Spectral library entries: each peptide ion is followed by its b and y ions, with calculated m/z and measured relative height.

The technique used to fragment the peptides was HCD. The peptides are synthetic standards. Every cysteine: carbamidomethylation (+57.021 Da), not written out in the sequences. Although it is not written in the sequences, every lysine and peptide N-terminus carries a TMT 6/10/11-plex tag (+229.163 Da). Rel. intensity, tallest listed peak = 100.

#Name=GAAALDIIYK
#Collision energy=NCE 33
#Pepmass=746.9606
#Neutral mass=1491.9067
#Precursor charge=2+
idx | Product m/z | intensity | annotation
----- | ----- | ----- | -----
1 | 287.192 | 12 | b1
2 | 358.229 | 20 | b2
3 | 376.276 | 34 | y1
4 | 429.266 | 30 | b3
5 | 500.303 | 39 | b4
6 | 539.339 | 47 | y2
7 | 613.387 | 24 | b5
8 | 652.423 | 36 | y3
9 | 728.414 | 100 | b6
10 | 765.507 | 59 | y4
11 | 841.498 | 40 | b7
12 | 880.534 | 30 | y5
13 | 954.582 | 30 | b8
14 | 993.618 | 16 | y6
15 | 1064.655 | 17 | y7
16 | 1117.646 | 14 | b9
17 | 1135.692 | 15 | y8
//

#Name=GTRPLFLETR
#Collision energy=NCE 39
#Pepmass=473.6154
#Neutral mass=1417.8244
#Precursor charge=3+
idx | Product m/z | intensity | annotation
----- | ----- | ----- | -----
1 | 175.119 | 36 | y1
2 | 272.674 | 27 | b3++
3 | 276.167 | 100 | y2
4 | 287.192 | 5 | b1
5 | 321.200 | 1 | b4++
6 | 333.184 | 1 | y5++
7 | 377.742 | 6 | b5++
8 | 388.239 | 10 | b2
9 | 405.209 | 13 | y3
10 | 438.253 | 3 | y7++
11 | 451.276 | 24 | b6++
12 | 507.819 | 25 | b7++
13 | 518.293 | 26 | y4
14 | 544.340 | 3 | b3
15 | 566.827 | 2 | y9++
16 | 572.340 | 64 | b8++
17 | 622.864 | 10 | b9++
18 | 665.362 | 35 | y5
19 | 778.446 | 9 | y6
20 | 875.499 | 24 | y7
21 | 901.546 | 2 | b6
//

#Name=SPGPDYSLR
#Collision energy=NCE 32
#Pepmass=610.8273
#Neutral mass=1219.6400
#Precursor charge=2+
idx | Product m/z | intensity | annotation
----- | ----- | ----- | -----
1 | 175.119 | 34 | y1
2 | 288.203 | 4 | y2
3 | 317.202 | 77 | b1
4 | 375.235 | 3 | y3
5 | 375.693 | 2 | y6++
6 | 452.730 | 7 | y8++
7 | 471.276 | 9 | b3
8 | 538.298 | 100 | y4
9 | 683.356 | 84 | b5
10 | 750.378 | 4 | y6
11 | 807.400 | 7 | y7
12 | 846.419 | 9 | b6
13 | 904.452 | 70 | y8
14 | 933.452 | 17 | b7
15 | 1046.536 | 10 | b8
//

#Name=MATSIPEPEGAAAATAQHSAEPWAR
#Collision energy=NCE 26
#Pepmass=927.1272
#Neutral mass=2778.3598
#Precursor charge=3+
idx | Product m/z | intensity | annotation
----- | ----- | ----- | -----
1 | 529.288 | 43 | y4
2 | 733.412 | 100 | b5
3 | 816.400 | 29 | y7
4 | 910.937 | 43 | y18++
5 | 953.459 | 29 | y8
6 | 959.507 | 57 | b7
7 | 982.491 | 14 | b18++
8 | 1023.985 | 43 | y20++
9 | 1081.517 | 14 | y9
10 | 1126.047 | 43 | b21++
11 | 1152.554 | 14 | y10
12 | 1253.602 | 29 | y11
13 | 1324.639 | 14 | y12
//

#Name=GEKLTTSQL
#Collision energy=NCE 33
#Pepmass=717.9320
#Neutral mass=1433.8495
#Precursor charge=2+
idx | Product m/z | intensity | annotation
----- | ----- | ----- | -----
1 | 260.160 | 5 | y2
2 | 287.192 | 4 | b1
3 | 347.193 | 3 | y3
4 | 416.234 | 9 | b2
5 | 443.792 | 13 | b4++
6 | 448.240 | 1 | y4
7 | 494.316 | 24 | b5++
8 | 544.839 | 32 | b6++
9 | 549.288 | 1 | y5
10 | 588.355 | 40 | b7++
11 | 652.385 | 100 | b8++
12 | 773.492 | 3 | b3
13 | 886.576 | 3 | b4
14 | 987.624 | 3 | b5
15 | 1019.630 | 4 | y7
16 | 1088.672 | 3 | b6
17 | 1148.672 | 2 | y8
18 | 1175.704 | 3 | b7
//

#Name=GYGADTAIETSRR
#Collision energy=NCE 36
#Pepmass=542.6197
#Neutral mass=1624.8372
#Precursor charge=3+
idx | Product m/z | intensity | annotation
----- | ----- | ----- | -----
1 | 175.119 | 50 | y1
2 | 209.630 | 2 | y3++
3 | 260.154 | 19 | y4++
4 | 287.192 | 4 | b1
5 | 324.675 | 6 | y5++
6 | 381.217 | 15 | y6++
7 | 416.735 | 8 | y7++
8 | 418.252 | 3 | y3
9 | 450.255 | 6 | b2
10 | 467.259 | 100 | y8++
11 | 507.276 | 15 | b3
12 | 519.300 | 10 | y4
13 | 524.773 | 5 | y9++
14 | 560.291 | 2 | y10++
15 | 578.314 | 20 | b4
16 | 588.802 | 8 | y11++
17 | 648.342 | 14 | y5
18 | 670.334 | 4 | y12++
19 | 693.341 | 83 | b5
20 | 726.370 | 31 | b12++
21 | 761.426 | 5 | y6
22 | 794.388 | 26 | b6
23 | 832.464 | 3 | y7
24 | 865.425 | 37 | b7
25 | 978.509 | 5 | b8
26 | 1107.552 | 2 | b9
//

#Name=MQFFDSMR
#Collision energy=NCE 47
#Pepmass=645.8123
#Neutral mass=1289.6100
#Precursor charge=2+
idx | Product m/z | intensity | annotation
----- | ----- | ----- | -----
1 | 175.119 | 100 | y1
2 | 306.159 | 9 | y2
3 | 361.211 | 52 | b1
4 | 393.191 | 87 | y3
5 | 489.269 | 69 | b2
6 | 508.218 | 6 | y4
7 | 636.338 | 25 | b3
8 | 655.287 | 5 | y5
9 | 783.406 | 5 | b4
10 | 898.433 | 19 | b5
11 | 930.414 | 3 | y7
//

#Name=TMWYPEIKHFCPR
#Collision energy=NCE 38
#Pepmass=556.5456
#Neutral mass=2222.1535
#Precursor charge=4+
idx | Product m/z | intensity | annotation
----- | ----- | ----- | -----
1 | 175.119 | 7 | y1
2 | 272.172 | 5 | y2
3 | 331.218 | 14 | b1
4 | 358.534 | 1 | y6+++
5 | 358.668 | 7 | y5++
6 | 396.229 | 3 | y7+++
7 | 432.202 | 7 | y3
8 | 462.258 | 64 | b2
9 | 471.594 | 20 | y9+++
10 | 525.948 | 1 | y10+++
11 | 537.297 | 18 | y6++
12 | 579.271 | 14 | y4
13 | 593.839 | 20 | y7++
14 | 648.338 | 53 | b3
15 | 658.361 | 19 | y8++
16 | 706.887 | 100 | y9++
17 | 716.330 | 11 | y5
18 | 754.423 | 3 | b8++
19 | 788.419 | 4 | y10++
20 | 811.401 | 10 | b4
21 | 1037.496 | 2 | b6
//

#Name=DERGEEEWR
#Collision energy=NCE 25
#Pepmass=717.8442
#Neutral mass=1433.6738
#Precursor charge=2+
idx | Product m/z | intensity | annotation
----- | ----- | ----- | -----
1 | 175.119 | 10 | y1
2 | 345.197 | 19 | b1
3 | 361.198 | 54 | y2
4 | 474.240 | 6 | b2
5 | 481.228 | 3 | y7++
6 | 490.241 | 10 | y3
7 | 545.749 | 100 | y8++
8 | 619.283 | 6 | y4
9 | 687.362 | 9 | b4
10 | 805.348 | 5 | y6
11 | 816.405 | 7 | b5
12 | 945.448 | 8 | b6
13 | 961.449 | 5 | y7
14 | 1074.490 | 52 | b7
15 | 1090.491 | 17 | y8
16 | 1260.569 | 6 | b8
//

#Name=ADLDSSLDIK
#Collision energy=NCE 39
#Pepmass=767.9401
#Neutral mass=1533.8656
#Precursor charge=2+
idx | Product m/z | intensity | annotation
----- | ----- | ----- | -----
1 | 301.207 | 25 | b1
2 | 376.276 | 43 | y1
3 | 416.234 | 100 | b2
4 | 489.360 | 57 | y2
5 | 529.318 | 12 | b3
6 | 604.387 | 11 | y3
7 | 644.345 | 63 | b4
8 | 717.471 | 4 | y4
9 | 731.377 | 15 | b5
10 | 804.503 | 3 | y5
11 | 818.409 | 16 | b6
12 | 891.535 | 9 | y6
13 | 931.493 | 4 | b7
14 | 1006.562 | 3 | y7
15 | 1046.520 | 38 | b8
16 | 1119.646 | 3 | y8
17 | 1159.604 | 1 | b9
18 | 1234.673 | 1 | y9
//